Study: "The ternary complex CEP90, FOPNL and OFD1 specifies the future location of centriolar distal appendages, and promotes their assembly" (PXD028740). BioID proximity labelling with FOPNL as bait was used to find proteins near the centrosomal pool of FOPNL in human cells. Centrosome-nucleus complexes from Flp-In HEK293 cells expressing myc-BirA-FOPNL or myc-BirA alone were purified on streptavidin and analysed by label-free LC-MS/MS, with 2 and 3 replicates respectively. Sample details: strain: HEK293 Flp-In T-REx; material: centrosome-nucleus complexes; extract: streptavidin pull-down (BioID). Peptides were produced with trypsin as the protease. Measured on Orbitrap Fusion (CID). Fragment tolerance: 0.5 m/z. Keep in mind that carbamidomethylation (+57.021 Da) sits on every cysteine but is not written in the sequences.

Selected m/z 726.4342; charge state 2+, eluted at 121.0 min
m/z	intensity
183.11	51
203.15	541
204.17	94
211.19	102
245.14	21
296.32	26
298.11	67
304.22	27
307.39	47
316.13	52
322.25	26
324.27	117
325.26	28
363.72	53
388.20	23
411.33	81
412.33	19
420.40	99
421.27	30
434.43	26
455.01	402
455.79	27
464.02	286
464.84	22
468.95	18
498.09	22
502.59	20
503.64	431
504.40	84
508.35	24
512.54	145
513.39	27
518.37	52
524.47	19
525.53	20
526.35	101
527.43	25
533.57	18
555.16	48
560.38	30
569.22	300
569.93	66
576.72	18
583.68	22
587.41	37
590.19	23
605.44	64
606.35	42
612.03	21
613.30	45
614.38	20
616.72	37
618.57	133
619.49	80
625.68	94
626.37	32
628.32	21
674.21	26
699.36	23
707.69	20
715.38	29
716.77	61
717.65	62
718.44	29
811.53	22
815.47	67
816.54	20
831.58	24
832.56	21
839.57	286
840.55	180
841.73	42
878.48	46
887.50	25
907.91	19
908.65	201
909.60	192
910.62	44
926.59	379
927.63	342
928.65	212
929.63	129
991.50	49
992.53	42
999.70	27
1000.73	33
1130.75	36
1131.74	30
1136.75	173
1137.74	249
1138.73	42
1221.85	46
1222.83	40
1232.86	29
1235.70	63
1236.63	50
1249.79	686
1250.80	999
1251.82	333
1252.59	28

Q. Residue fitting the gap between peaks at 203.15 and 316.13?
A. Observed 112.98, residue mass 113.08, matched to leucine or isoleucine (L/I).

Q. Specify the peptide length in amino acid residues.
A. 14 residues.

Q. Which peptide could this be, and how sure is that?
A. HLAPPPLLSPLLPS
Assignment confidence: very high

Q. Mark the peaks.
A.
y2: 203.15
y3: 316.13
y5: 526.35
y11: 1130.75
b3: 322.25
b8^2+: 420.40
b9: 926.59
b9^2+: 464.02
b10^2+: 512.54
b11: 1136.75
b11^2+: 569.22
b12: 1249.79
b12^2+: 625.68
y4-H2O: 411.33
y5-H2O: 508.35
b3-H2O: 304.22
b9-H2O: 908.65
a8: 811.53
a12: 1221.85
y8 or b8: 839.57
y4-H2O 13C: 412.33
y5 13C: 527.43
y11 13C: 1131.74

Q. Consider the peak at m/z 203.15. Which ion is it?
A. The ion y2 accounts for m/z 203.15: the last 2 residues (PS), charge 1+.

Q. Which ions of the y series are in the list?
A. y2, y3, y5 and y11.

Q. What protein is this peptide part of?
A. Mediator of DNA damage checkpoint protein 1 (MDC1, Q14676), residues 1060 to 1073.